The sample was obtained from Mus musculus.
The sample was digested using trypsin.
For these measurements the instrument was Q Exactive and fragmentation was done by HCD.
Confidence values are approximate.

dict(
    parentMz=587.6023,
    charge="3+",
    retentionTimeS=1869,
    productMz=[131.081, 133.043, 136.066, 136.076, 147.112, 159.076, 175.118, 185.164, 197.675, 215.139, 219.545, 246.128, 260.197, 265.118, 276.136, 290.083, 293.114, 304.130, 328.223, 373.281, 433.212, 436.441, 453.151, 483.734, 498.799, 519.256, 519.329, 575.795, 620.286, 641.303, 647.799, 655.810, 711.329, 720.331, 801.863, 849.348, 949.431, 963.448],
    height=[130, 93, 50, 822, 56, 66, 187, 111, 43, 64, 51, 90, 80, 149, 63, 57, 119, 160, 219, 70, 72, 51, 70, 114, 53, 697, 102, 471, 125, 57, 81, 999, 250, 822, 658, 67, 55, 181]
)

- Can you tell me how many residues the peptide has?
  The peptide is 16 residues long.

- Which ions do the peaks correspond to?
  175.118 [y1 +R], 433.212 [y8^2], 483.734 [y9^2 +T], 519.256 [y10^2 +A], 575.795 [y11^2 +I], 655.810 [y12^2 +C[Carbamidomethyl]], 720.331 [y13^2 +E], 801.863 [y14^2 +Y], 159.076 [b2 +GT], 949.431 [y9-NH3], 711.329 [y13-H2O^2], 304.130 [b3-H2O], 131.081 [a2], 265.118 [int TY], 290.083 [int EC[Carbamidomethyl]], 293.114 [int YE], 133.043 [immonium C(cam)], 136.076 [immonium Y]

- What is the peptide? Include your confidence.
  #1 GTYEC[Carbamidomethyl]IATSSSGSERR 99%